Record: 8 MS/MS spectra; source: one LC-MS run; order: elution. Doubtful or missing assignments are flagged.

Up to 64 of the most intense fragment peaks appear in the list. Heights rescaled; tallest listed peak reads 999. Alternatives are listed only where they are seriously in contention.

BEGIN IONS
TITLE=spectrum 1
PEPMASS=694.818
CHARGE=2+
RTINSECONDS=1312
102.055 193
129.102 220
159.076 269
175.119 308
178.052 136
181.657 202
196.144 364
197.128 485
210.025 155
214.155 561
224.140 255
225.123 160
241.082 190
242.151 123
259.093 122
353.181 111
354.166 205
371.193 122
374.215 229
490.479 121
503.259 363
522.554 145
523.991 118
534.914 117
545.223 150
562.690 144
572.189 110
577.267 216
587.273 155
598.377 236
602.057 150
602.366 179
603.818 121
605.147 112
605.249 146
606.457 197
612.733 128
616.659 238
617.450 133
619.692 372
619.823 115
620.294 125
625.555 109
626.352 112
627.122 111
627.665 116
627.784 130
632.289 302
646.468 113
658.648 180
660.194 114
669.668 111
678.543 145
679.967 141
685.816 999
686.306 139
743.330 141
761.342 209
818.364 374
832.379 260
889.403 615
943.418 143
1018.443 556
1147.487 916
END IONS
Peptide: QLEEAE(cam)EEAQR 50%; QLEE(cam)AEEEAQR 15%
Assignments (best match):
  175.119 y1 +R
  374.215 y3 +AQ
  503.259 y4 +E
  818.364 y6 +E(cam)E
  889.403 y7 +A
  1018.443 y8 +E
  1147.487 y9 +E
  242.151 b2 +QL
  371.193 b3 +E
  224.140 b2-H2O
  225.123 b2-NH3
  353.181 b3-H2O
  354.166 b3-NH3
  214.155 a2
  685.816 precursor-H2O++
  686.306 precursor-NH3++
  241.082 internal EE-H2O
  259.093 internal EE
  102.055 imm(E)

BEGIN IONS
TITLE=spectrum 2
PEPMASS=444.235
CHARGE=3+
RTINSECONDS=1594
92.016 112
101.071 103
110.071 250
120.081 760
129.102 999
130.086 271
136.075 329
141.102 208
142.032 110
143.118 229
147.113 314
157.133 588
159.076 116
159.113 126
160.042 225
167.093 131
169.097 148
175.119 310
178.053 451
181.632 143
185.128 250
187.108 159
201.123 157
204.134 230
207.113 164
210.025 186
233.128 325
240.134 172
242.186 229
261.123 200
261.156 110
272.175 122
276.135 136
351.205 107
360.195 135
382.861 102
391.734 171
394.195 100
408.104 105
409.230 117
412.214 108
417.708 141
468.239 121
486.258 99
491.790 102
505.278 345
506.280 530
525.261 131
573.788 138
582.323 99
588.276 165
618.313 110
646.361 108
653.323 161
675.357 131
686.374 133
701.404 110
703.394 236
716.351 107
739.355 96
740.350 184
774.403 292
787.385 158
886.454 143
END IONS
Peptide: IAPYVAH(cam)NFNK 70%
Assignments:
  147.113 y1 +K
  261.156 y2 +N
  716.351 y5 +H(cam)NF
  787.385 y6 +A
  394.195 y6++
  886.454 y7 +V
  525.261 y8++ +Y
  573.788 y9++ +P
  382.861 y9+++
  185.128 b2 +IA
  129.102 y1-H2O
  130.086 y1-NH3
  157.133 a2
  739.355 internal PYVAH(cam)N
  110.071 imm(H)
  120.081 imm(F)
  136.075 imm(Y)

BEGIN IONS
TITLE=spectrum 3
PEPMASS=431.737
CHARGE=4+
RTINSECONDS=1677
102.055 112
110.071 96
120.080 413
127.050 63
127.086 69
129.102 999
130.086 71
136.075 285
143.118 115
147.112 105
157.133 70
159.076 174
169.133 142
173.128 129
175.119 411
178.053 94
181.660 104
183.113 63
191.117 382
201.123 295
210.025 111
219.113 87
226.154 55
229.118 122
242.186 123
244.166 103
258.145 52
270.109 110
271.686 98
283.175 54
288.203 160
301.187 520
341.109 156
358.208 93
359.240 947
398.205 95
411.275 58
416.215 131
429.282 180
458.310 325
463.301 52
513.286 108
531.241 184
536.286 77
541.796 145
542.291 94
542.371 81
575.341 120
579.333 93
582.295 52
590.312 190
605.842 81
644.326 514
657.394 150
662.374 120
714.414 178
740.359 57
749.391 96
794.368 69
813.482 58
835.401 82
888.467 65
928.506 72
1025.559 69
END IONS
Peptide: VEGDLKGPDVD(cam)IKGPK 70%
Assignments:
  147.112 y1 +K
  244.166 y2 +P
  301.187 y3 +G
  429.282 y4 +K
  542.371 y5 +I
  271.686 y5++
  714.414 y6 +D(cam)
  813.482 y7 +V
  928.506 y8 +D
  1025.559 y9 +P
  513.286 y9++
  541.796 y10++ +G
  605.842 y11++ +K
  662.374 y12++ +L
  542.291 y15+++ +EGD
  229.118 b2 +VE
  129.102 y1-H2O
  130.086 y1-NH3
  226.154 y2-H2O
  283.175 y3-H2O
  201.123 a2
  258.145 a3
  270.109 internal GPD
  398.205 internal KGPD
  102.055 imm(E)

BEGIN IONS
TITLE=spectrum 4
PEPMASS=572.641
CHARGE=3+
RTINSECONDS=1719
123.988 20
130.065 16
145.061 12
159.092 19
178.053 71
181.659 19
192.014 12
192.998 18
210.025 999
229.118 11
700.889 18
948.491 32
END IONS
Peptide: IDSPGLK(cam)PASQQVYR 35%
Assignments:
  948.491 y8
  700.889 y12++
  229.118 b2 +ID

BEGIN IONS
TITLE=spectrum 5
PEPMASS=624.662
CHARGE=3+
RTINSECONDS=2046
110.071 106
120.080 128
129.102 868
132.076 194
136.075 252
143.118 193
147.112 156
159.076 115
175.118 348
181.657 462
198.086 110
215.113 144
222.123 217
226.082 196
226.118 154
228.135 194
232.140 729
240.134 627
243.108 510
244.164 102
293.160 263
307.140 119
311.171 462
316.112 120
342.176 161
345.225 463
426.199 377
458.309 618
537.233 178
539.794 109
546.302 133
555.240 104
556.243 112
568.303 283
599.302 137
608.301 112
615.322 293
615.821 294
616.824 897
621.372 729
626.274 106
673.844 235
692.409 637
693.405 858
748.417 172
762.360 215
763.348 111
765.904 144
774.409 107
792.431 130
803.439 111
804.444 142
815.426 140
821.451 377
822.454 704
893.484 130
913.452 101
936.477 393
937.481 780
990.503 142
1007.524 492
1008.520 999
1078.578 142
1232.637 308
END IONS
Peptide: NQVALNPQNTVFD(cam)AKR 45%; NQVALNPQNTVFDAK(cam)R 20%
Assignments (best match):
  175.118 y1 +R
  546.302 y4 +D(cam)AK
  792.431 y6 +VF
  893.484 y7 +T
  1007.524 y8 +N
  568.303 y9++ +Q
  1232.637 y10 +P
  616.824 y10++
  673.844 y11++ +N
  765.904 y13++ +AL
  243.108 b2 +NQ
  342.176 b3 +V
  990.503 y8-NH3
  608.301 y10-NH3++
  226.082 b2-NH3
  215.113 a2
  120.080 imm(F)

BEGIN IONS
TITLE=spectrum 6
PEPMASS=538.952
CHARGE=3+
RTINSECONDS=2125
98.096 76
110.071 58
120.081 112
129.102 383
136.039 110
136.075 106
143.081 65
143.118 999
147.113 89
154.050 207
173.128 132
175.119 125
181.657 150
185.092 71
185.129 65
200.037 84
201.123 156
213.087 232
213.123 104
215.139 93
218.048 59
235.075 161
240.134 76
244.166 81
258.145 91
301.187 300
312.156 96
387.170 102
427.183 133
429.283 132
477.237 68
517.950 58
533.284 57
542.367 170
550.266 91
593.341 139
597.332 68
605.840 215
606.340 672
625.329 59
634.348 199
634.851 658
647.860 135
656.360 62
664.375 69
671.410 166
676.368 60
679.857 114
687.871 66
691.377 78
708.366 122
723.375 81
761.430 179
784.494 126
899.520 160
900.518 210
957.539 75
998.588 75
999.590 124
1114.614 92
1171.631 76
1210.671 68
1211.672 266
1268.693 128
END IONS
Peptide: (cam)-ISM(ox)PDVDLELKGPK 70%
Assignments:
  147.113 y1 +K
  244.166 y2 +P
  301.187 y3 +G
  429.283 y4 +K
  542.367 y5 +L
  671.410 y6 +E
  784.494 y7 +L
  899.520 y8 +D
  998.588 y9 +V
  1210.671 y11 +PD
  605.840 y11++
  258.145 b2 +(cam)-IS
  129.102 y1-H2O
  240.134 b2-H2O
  387.170 b3-H2O
  143.118 a1
  312.156 internal PDV
  427.183 internal PDVD

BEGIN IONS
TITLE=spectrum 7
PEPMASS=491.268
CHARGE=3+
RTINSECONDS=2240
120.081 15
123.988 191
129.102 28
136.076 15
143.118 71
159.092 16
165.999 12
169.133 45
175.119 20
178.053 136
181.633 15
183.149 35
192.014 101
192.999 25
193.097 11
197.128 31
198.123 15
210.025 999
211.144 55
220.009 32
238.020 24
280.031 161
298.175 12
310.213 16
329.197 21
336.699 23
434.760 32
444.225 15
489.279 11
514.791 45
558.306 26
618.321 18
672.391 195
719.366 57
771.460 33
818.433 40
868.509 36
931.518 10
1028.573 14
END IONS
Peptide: (cam)-IWSPLVTEEGKR 40%
Assignments:
  175.119 y1 +R
  489.279 y4 +EGK
  618.321 y5 +E
  719.366 y6 +T
  818.433 y7 +V
  931.518 y8 +L
  1028.573 y9 +P
  514.791 y9++
  558.306 y10++ +S
  444.225 b3 +(cam)-IWS
  143.118 a1
  329.197 a2
  159.092 imm(W)

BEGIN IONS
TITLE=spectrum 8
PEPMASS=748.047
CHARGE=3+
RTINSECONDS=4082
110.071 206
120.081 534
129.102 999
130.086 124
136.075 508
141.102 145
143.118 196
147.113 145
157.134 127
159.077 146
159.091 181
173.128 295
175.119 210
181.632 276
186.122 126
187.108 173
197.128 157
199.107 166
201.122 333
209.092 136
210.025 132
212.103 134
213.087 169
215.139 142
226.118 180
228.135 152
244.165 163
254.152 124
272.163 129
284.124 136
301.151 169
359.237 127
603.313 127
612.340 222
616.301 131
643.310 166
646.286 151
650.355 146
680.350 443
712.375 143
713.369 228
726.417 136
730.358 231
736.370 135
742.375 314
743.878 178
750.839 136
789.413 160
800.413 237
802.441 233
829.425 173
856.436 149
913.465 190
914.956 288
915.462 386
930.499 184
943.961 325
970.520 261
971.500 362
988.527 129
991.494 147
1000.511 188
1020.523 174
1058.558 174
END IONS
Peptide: NK(cm)LNDLEDALQQAKEDLAR 75%
Assignments:
  175.119 y1 +R
  359.237 y3 +LA
  603.313 y5 +ED
  802.441 y7 +AK
  930.499 y8 +Q
  1058.558 y9 +Q
  743.878 y13++
  800.413 y14++ +L
  914.956 y16++ +ND
  971.500 y17++ +L
  301.151 b2 +NK(cm)
  643.310 b5 +LND
  913.465 y8-NH3
  284.124 b2-NH3
  199.107 b3-NH3++
  742.375 precursor-NH3+++
  915.462 y16++ isotope

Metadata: The sample under study is from Mus musculus. Sample conditions: material: keratinocytes; genotype: Cre-inducible TurboID-MAP3K1 transgenic. Peptides were generated by digestion with trypsin. Run on Orbitrap Eclipse, fragmented with HCD.